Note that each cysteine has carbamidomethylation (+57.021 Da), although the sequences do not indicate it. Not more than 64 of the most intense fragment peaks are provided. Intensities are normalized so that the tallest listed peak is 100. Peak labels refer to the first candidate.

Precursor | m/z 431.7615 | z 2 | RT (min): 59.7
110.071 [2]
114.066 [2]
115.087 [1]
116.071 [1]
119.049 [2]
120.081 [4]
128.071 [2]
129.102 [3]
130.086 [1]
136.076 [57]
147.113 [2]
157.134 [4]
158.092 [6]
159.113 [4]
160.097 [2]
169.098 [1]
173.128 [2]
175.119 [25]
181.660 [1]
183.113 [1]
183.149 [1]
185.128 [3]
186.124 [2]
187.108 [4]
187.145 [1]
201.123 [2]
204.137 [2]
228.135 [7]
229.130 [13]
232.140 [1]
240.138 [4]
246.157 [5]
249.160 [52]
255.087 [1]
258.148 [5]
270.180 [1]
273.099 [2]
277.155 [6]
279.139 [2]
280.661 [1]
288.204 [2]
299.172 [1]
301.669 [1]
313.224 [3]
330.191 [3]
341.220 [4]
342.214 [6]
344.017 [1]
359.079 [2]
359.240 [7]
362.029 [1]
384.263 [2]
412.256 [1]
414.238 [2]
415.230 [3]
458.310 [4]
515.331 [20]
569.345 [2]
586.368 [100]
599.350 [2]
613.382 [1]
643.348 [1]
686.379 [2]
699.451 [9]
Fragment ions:
immonium Y	136.076
int. IA-CO	157.134
y1-NH3	158.092
y1	175.119
int. IA	185.128
int. AGV	228.135
y2-NH3	229.130
y2	246.157
a2	249.160
int. GVL	270.180
b2	277.155
int. IAGV	341.220
y3-NH3	342.214
y3	359.240
y4	458.310
y5	515.331
y6-NH3	569.345
y6	586.368
b6-H2O	599.350
y7	699.451
Top candidate: YIAGVLAR [very high]
PTMs: none
Error: +1.4 ppm
Explained intensity: 79%
Protein match: DNA primase (dnaG, P9WNW1)
Order not fixed by the main ion series: none

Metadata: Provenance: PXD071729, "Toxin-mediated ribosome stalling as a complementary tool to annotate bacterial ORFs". The sample originates from Mycobacterium tuberculosis H37Rv. enzyme=trypsin. Mass spectrometer: Orbitrap Eclipse.